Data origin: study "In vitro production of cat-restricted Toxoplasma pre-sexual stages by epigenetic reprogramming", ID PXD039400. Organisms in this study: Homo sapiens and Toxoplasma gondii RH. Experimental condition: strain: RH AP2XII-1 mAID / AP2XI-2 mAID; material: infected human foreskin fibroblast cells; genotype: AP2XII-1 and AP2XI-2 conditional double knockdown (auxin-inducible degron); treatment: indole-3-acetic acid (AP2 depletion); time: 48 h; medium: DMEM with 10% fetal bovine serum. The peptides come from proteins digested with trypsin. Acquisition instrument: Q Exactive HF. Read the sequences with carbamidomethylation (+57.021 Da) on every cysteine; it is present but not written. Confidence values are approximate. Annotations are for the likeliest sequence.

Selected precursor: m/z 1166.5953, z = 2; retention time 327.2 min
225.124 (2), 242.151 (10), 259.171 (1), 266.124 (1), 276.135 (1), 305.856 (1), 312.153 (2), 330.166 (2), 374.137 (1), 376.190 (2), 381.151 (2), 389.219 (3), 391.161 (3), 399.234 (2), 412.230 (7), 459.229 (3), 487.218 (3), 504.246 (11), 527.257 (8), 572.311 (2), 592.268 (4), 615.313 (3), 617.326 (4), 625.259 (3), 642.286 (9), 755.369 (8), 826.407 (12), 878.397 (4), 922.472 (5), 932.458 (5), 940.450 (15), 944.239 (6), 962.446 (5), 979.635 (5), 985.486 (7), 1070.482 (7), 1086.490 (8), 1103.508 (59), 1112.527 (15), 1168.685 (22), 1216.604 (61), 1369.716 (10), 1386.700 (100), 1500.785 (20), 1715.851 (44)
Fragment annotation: 225.124 (b2-NH3); 242.151 (b2); 266.124 (int HQ); 276.135 (int QF); 330.166 (int DIT); 376.190 (int FDI); 381.151 (int DHQ); 389.219 (b3); 391.161 (int QFD); 412.230 (y3); 487.218 (b4-NH3); 504.246 (b4); 527.257 (y4); 617.326 (b5); 625.259 (y5-NH3); 642.286 (y5); 755.369 (y6); 826.407 (y7); 940.450 (y8); 1086.490 (y9-NH3); 1103.508 (y9); 1216.604 (y10); 1386.700 (y12); 1715.851 (y15)
Leading candidate: LQFDITDLGIIYNALDDHQK
Probability: 99%
Alternative assignments: none in contention
Modified residues: none; Molecular formula: C105H162N26O34; Calculated monoisotopic mass: 2331.1747 Da; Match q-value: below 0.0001; Organism: Toxoplasma gondii; Neutral mass: 2331.176 Da; Order taken from the database: L1-Q2, T6-L8, G9-I10, H18-K20